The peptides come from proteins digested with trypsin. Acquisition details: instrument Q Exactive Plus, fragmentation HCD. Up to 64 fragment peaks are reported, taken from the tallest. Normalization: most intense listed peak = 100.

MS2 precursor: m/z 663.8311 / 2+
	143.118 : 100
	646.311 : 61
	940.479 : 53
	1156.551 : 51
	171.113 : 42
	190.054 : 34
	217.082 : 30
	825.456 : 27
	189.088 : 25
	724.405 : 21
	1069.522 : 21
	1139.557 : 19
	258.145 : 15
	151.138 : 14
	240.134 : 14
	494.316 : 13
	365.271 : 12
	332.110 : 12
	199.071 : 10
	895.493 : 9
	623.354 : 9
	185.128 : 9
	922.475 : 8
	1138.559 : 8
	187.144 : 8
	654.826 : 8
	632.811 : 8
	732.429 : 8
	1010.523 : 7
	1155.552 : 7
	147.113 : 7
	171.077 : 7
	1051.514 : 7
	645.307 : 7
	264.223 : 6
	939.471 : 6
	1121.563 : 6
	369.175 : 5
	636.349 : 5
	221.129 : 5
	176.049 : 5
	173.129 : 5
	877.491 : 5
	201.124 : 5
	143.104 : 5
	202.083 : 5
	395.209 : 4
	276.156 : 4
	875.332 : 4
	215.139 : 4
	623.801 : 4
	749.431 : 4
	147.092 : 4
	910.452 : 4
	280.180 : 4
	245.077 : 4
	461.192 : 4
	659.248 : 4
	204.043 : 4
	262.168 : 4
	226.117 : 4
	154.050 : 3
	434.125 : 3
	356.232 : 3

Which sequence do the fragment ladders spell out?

For precursor m/z 663.8311 and charge 2+: neutral mass 1325.648 Da.

In the y series, reading runs from the C-terminus and begins at water plus a proton (19.018):
y1 151.138: +132.120 = K(+4.03)
y2 264.223: +113.085 = L/I
y3 365.271: +101.048 = T
y4 494.316: +129.045 = E
y5 623.354: +129.038 = E
y6 724.405: +101.051 = T
y7 825.456: +101.051 = T
y8 940.479: +115.023 = D
y9 1069.522: +129.043 = E
y10 1156.551: +87.029 = S
Last y ion to whole peptide (MH+): 170.10 = a gap that fits A + V, or G + L/I (order open)

Reading the b ions from the N-terminus, with a proton (1.007) as the start:
b2 171.113: +170.106 = a gap that fits A + V, or G + L/I (order open)
b3 258.145: +87.032 = S

The steps fix <170.106>SEDTTEETLK[+4.0251], where a mass stands for residues that they leave open. Any L could be I.

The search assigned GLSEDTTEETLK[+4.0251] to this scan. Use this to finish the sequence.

The gap of 170.106 is GL, calculated 170.106.
The peptide's calculated mass is 1325.650 Da.

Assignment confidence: very high
Peak assignments: 143.118 -> a2, 151.138 -> y1, 171.113 -> b2, 173.129 -> int. LS-CO, 187.144 -> int. TL-CO, 189.088 -> int. SE-CO, 199.071 -> int. SE-H2O, 201.124 -> int. LS, 215.139 -> int. TL, 217.082 -> int. SE, 240.134 -> b3-H2O, 245.077 -> int. ED, 258.145 -> b3, 264.223 -> y2, 332.110 -> int. SED, 365.271 -> y3, 369.175 -> b4-H2O, 461.192 -> int. TTEE, 494.316 -> y4, 623.354 -> y5, 654.826 -> prec-H2O++, 724.405 -> y6, 825.456 -> y7, 922.475 -> y8-H2O, 940.479 -> y8, 1051.514 -> y9-H2O, 1069.522 -> y9, 1156.551 -> y10